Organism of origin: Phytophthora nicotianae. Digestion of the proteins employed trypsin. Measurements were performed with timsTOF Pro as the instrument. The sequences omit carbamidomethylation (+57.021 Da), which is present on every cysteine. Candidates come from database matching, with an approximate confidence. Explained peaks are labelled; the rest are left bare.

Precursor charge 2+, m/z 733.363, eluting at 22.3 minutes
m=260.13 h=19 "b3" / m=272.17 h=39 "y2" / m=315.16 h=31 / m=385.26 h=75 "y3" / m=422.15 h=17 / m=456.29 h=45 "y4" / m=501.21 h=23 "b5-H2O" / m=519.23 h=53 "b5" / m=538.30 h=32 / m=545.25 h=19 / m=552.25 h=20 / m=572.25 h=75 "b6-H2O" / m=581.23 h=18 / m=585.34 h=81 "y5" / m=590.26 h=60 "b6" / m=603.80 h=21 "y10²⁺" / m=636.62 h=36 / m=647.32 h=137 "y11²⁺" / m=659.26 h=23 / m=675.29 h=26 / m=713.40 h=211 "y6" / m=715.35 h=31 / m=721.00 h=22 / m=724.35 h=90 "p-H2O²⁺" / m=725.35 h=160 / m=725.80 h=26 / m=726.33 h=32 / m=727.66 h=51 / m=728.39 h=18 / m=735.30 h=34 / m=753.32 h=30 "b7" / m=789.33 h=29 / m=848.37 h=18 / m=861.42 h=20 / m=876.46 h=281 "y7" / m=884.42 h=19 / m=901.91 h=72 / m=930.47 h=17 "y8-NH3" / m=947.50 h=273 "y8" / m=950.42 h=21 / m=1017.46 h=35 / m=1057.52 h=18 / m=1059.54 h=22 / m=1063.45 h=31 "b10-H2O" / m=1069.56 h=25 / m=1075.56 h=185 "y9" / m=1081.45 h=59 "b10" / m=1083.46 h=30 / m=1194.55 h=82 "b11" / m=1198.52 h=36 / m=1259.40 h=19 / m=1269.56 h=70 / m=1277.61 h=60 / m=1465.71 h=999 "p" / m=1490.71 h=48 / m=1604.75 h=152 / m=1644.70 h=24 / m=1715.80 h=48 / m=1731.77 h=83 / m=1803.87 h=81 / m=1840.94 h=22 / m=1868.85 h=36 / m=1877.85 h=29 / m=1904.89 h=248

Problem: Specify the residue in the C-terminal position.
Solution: It is arginine (R).

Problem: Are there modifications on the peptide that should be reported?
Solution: No, nothing to report.

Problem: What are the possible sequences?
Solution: TASMQAYQEALPR [0.99]

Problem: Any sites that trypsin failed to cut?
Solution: It has none.

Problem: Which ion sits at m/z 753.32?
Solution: m/z: 753.32 | Ion: b7 | Description: the first 7 residues (TASMQAY), charge 1+